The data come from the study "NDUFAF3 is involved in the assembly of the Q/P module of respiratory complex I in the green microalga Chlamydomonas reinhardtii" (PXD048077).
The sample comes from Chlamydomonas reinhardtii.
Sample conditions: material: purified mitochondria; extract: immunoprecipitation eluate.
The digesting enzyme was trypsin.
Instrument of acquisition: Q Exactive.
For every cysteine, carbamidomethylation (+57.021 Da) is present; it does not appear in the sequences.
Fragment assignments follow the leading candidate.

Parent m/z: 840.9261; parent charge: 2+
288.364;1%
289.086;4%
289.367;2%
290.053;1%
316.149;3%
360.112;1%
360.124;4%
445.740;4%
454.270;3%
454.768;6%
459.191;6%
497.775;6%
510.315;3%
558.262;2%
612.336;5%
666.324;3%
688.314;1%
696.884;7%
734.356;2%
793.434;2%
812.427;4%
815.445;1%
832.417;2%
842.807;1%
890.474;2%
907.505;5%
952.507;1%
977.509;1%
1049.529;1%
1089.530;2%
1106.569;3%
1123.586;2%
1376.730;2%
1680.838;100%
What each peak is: y8 (907.505) | y9^2+ (497.775) | y10 (1123.586) | y13^2+ (696.884) | b2 (289.086) | b3 (360.124) | b4 (459.191) | b5 (558.262) | y4-NH3 (510.315) | y7-NH3 (793.434) | y9-NH3 (977.509) | y10-NH3 (1106.569) | precursor-NH3^2+ (832.417) | precursor (1680.838) | int VES (316.149)
Best match: [+42.0106]-MDAVVESPPGEPVRR (very likely, 90%)
Modifications: acetylation on the N-terminus | Chemical formula: C71H117N21O24S | Precursor mass error: +4.5 ppm | Share of listed intensity explained: 78% | Protein match: Uncharacterized protein (CHLRE_12g495950v5, A0A2K3D213) | Order taken from the database: M1-D2, P8-R15